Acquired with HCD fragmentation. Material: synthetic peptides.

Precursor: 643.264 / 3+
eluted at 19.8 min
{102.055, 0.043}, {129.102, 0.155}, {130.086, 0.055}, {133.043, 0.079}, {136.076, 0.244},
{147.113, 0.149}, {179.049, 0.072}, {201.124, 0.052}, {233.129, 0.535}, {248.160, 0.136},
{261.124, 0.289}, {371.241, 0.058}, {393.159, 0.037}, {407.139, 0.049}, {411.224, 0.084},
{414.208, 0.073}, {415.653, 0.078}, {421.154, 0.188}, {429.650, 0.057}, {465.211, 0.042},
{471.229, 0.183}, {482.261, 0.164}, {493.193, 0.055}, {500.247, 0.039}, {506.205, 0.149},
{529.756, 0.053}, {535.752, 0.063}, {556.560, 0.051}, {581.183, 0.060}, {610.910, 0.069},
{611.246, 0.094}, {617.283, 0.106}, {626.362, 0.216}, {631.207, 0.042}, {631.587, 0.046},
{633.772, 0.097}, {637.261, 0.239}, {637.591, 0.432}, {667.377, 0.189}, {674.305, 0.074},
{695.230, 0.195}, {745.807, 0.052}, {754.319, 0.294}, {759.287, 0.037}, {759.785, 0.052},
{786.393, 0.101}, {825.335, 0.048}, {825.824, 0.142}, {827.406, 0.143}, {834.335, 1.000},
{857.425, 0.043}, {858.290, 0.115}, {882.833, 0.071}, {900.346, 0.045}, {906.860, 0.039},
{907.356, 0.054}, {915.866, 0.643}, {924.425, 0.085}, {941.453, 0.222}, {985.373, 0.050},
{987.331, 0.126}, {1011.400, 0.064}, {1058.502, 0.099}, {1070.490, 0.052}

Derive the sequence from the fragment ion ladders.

Precursor (3+) at m/z 643.264: neutral mass 1926.770 Da.

y ladder, starting at 19.018 for water plus a proton, read from the C-terminus:
y1 147.113: +128.095 = K
y2 248.160: +101.047 = T
y3 411.224: +163.064 = Y
y4 482.261: +71.037 = A
y6 667.377: +185.116 = a mass that would fit G + K
y7 827.406: +160.029 = C(+57.02)
y8 941.453: +114.047 = N
y9 1070.490: +129.037 = E
Difference between MH+ and the last y ion: 857.29 = an unresolved gap

Reading from the N-terminal end, the b series starts at a proton (1.007):
b2 261.124: +260.117 = a mass that would fit L/I + M(+15.99), or P + Y
b3 421.154: +160.030 = C(+57.02)
b4 581.183: +160.029 = C(+57.02)
b5 695.230: +114.047 = N
b6 858.290: +163.060 = Y
b7 987.331: +129.041 = E

So far the sequence reads <260.117>C(cam)C(cam)NYENC(cam)<185.116>AYTK, with masses in place of the unread parts.

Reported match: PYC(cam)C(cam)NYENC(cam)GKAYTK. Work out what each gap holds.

260.117 Da is PY, whose residues add up to 260.116.
185.116 Da is GK, whose residues add up to 185.116.
Peptide mass: 1926.770 Da (calculated).

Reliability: 0.99
Annotated peaks:
102.055: immonium E
129.102: y1-H2O
130.086: y1-NH3
133.043: immonium C(cam)
136.076: immonium Y
147.113: y1
233.129: a2
248.160: y2
261.124: b2
393.159: a3
411.224: y3
414.208: y7(2+)
421.154: b3
471.229: y8(2+)
482.261: y4
535.752: y9(2+)
556.560: y13(3+)
581.183: b4
610.910: y14(3+)
611.246: y14(3+)+i
617.283: y10(2+)
637.261: precursor-H2O(3+)
637.591: precursor-NH3(3+)
667.377: y6
674.305: y11(2+)
695.230: b5
745.807: y12-NH3(2+)
754.319: y12(2+)
759.287: b12(2+)
759.785: b12(2+)+i
825.335: y13-H2O(2+)
825.824: y13-NH3(2+)
827.406: y7
834.335: y13(2+)
858.290: b6
882.833: b14-NH3(2+)
906.860: y14-H2O(2+)
907.356: y14-NH3(2+)
915.866: y14(2+)
924.425: y8-NH3
941.453: y8
987.331: b7
1070.490: y9